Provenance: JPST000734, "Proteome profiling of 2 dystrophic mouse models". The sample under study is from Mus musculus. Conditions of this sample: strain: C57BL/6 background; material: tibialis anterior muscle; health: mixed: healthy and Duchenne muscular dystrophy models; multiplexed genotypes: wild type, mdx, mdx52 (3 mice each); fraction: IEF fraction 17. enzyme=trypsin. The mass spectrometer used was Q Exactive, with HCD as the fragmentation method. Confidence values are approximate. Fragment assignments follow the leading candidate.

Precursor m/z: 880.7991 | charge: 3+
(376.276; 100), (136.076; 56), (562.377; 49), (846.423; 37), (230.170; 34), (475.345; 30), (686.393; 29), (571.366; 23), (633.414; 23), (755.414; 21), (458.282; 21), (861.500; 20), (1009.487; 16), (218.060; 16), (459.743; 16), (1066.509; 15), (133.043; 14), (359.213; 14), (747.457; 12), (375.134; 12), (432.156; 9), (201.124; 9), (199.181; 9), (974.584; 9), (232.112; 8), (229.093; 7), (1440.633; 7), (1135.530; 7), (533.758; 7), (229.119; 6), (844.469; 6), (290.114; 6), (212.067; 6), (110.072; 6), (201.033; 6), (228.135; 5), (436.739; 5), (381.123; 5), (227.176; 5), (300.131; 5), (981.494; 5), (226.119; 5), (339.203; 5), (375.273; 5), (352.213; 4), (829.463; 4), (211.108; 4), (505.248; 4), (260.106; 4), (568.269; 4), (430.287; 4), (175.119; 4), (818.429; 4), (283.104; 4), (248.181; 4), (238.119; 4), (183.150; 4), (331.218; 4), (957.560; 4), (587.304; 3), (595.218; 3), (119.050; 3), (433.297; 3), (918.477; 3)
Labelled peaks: 133.043 [immonium C(cam)], 136.076 [immonium Y], 199.181 [IL-28 internal], 201.124 [LD-28 internal], 218.060 [GC[Carbamidomethyl] internal], 227.176 [IL internal], 228.135 [IN internal], 229.093 [NN internal], 229.119 [LD internal], 230.170 [intact tag], 232.112 [C[Carbamidomethyl]V-28 internal], 260.106 [C[Carbamidomethyl]V internal], 300.131 [NNA internal], 331.218 [a1], 359.213 [b1], 375.134 [C[Carbamidomethyl]VD internal], 376.276 [y1], 381.123 [C[Carbamidomethyl]YG internal], 430.287 [a2], 432.156 [GC[Carbamidomethyl]VD internal], 458.282 [b2], 475.345 [y2], 562.377 [y3], 571.366 [b3], 633.414 [y4], 686.393 [b4], 747.457 [y5], 818.429 [a5], 844.469 [y6-17], 846.423 [b5], 861.500 [y6], 957.560 [y7-17], 974.584 [y7], 981.494 [a6], 1009.487 [b6], 1066.509 [b7], 1440.633 [b10]
Assignment: [TMT6plex]-EVLDC[Carbamidomethyl]YGC[Carbamidomethyl]VDILINNASVK[TMT6plex]
Certainty: 0.99
Protein's organism: Mus musculus